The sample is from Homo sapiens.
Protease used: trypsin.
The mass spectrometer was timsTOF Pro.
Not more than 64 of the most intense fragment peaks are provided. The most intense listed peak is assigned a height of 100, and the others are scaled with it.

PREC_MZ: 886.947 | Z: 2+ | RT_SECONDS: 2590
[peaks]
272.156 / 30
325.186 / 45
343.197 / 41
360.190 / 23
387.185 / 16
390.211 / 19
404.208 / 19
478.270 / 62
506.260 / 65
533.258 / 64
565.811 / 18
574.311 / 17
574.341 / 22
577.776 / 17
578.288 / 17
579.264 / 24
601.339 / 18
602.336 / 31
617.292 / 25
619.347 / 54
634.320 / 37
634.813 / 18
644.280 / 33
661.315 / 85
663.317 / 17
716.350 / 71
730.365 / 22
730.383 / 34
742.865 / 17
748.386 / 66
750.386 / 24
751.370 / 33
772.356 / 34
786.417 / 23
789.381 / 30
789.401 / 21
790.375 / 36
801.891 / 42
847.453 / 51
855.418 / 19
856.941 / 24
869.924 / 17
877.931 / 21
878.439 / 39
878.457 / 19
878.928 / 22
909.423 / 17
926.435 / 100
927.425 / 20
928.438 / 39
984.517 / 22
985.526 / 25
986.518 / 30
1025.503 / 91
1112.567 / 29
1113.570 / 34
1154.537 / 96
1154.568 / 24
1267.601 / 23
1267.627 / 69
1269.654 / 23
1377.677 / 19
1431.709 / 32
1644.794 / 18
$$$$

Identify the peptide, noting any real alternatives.
GLTAYLEVHQQEQEK (confidence 99%)

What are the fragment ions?
ion	m/z
b3	272.156
b4-H2O	325.186
b4	343.197
y3-NH3	387.185
y3	404.208
b5	506.260
y4	533.258
y9(2+)	577.776
b6-H2O	601.339
b6	619.347
y10(2+)	634.320
y5-NH3	644.280
y5	661.315
b7-H2O	730.383
y12-NH3(2+)	742.865
b7	748.386
y12(2+)	751.370
y6-NH3	772.356
y6	789.381
y13(2+)	801.891
b8	847.453
precursor-H2O(2+)	877.931
precursor-NH3(2+)	878.439
y7	926.435
b9	984.517
b9 isotope	985.526
y8	1025.503
b10	1112.567
b10 isotope	1113.570
y9	1154.537
y10	1267.627

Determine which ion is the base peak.
The peak at m/z 926.435 is assigned to y7, which represents the last 7 residues (HQQEQEK), charge 1+.